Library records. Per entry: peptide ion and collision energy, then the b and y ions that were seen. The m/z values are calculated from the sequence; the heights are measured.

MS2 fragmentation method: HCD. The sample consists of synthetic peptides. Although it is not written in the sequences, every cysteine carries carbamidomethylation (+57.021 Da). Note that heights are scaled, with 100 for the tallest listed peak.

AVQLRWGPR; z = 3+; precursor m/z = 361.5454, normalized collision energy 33
456.762 100 = y7 2+ | 506.296 35 = y8 2+ | 515.273 23 = y4 | 392.732 21 = y6 2+ | 329.193 15 = y3 |
175.119 11 = y1 | 171.113 7 = b2 | 272.172 5 = y2 | 336.190 4 = y5 2+ | 299.171 2 = b3

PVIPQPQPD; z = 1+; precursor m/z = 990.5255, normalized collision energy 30
456.209 100 = y4 | 681.320 59 = y6 | 231.098 32 = y2 | 310.213 24 = b3 | 535.324 20 = b5 |
197.128 18 = b2 | 760.435 10 = b7 | 794.404 10 = y7 | 407.265 8 = b4

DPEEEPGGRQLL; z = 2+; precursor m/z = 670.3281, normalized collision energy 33
740.441 100 = y7 | 342.130 39 = b3 | 213.087 29 = b2 | 471.172 27 = b4 | 869.484 18 = y8 |
600.215 16 = b5 | 998.527 12 = y9 | 370.724 11 = y7 2+ | 643.389 7 = y6 | 1127.569 5 = y10 |
132.102 3 = y1 | 548.239 3 = b10 2+ | 586.367 3 = y5 | 612.815 3 = y11 2+ | 245.186 2 = y2

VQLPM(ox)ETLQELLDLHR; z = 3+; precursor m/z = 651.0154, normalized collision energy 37
228.134 100 = b2 | 425.262 46 = y3 | 653.373 40 = y5 | 540.289 36 = y4 | 895.500 32 = y7 |
1023.558 31 = y8 | 175.119 28 = y1 | 766.457 27 = y6 | 1136.642 18 = y9 | 1237.690 15 = y10 |
312.178 14 = y2 | 341.218 14 = b3 | 1366.733 14 = y11 | 805.914 12 = y13 2+ | 757.388 3 = y12 2+ |
815.397 3 = b7 | 327.190 2 = y5 2+ | 862.456 2 = y14 2+ | 928.481 2 = b8

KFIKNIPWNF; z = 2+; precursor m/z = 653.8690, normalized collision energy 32
744.477 100 = b6 | 563.261 95 = y4 | 280.129 51 = y2 | 1027.609 49 = b8 | 571.329 39 = b9 2+ |
166.086 33 = y1 | 389.255 30 = b3 | 1031.567 27 = y8 | 918.483 25 = y7 | 276.171 20 = b2 |
1178.636 20 = y9 | 841.529 19 = b7 | 514.308 16 = b8 2+ | 517.350 16 = b4 | 676.345 13 = y5 |
421.268 9 = b7 2+ | 466.208 9 = y3 | 1141.652 8 = b9

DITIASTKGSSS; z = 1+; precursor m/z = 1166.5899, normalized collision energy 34
330.166 100 = b3 | 465.230 93 = y5 | 653.310 58 = y7 | 514.287 54 = b5 | 724.347 53 = y8 |
566.278 50 = y6 | 443.250 45 = b4 | 887.483 27 = b9 | 229.118 25 = b2 | 974.515 21 = b10 |
601.319 15 = b6 | 938.479 14 = y10 | 837.431 12 = y9 | 1061.547 10 = b11 | 1051.563 5 = y11 |
702.367 3 = b7 | 830.462 3 = b8